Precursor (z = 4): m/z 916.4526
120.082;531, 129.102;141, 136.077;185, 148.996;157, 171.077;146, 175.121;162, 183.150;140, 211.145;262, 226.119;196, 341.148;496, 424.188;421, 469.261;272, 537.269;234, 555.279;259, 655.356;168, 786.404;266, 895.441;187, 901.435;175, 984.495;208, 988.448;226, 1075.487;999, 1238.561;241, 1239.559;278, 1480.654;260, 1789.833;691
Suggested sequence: GLIQSDQELFSTPGADTIPLVNQYSSDMSVFFR (confidence 0.90)
Modifications: none
Calculated monoisotopic mass: 3661.7610 Da
Protein's organism: Arabidopsis thaliana
Observed mass: 3661.781 Da
Residues whose order the peaks leave open: G1-L9, F10-I18, P19-V21, N22-Q23, S29-V30
Fragment ions: 120.082: imm. F, 136.077: imm. Y, 175.121: y1, 183.150: internal-IP-CO, 211.145: internal-IP, 226.119: internal-PGA, 341.148: internal-PGAD, 469.261: y3, 555.279: internal-PGADTI, 655.356: y5, 786.404: y6, 895.441: y15^2+, 901.435: y7, 984.495: b9, 988.448: y8, 1075.487: y9, 1238.561: y10, 1239.559: y10 iso1, 1480.654: y12, 1789.833: y15

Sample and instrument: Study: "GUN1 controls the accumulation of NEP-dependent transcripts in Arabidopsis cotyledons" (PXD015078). Sample source (organism): Arabidopsis thaliana. Sample conditions: strain: Col-0; genotype: wild type; material: seedlings (cotyledons); treatment: lincomycin; time: 6 days after sowing; extract: soluble protein fraction. Protease: trypsin. The instrument used was Q Exactive.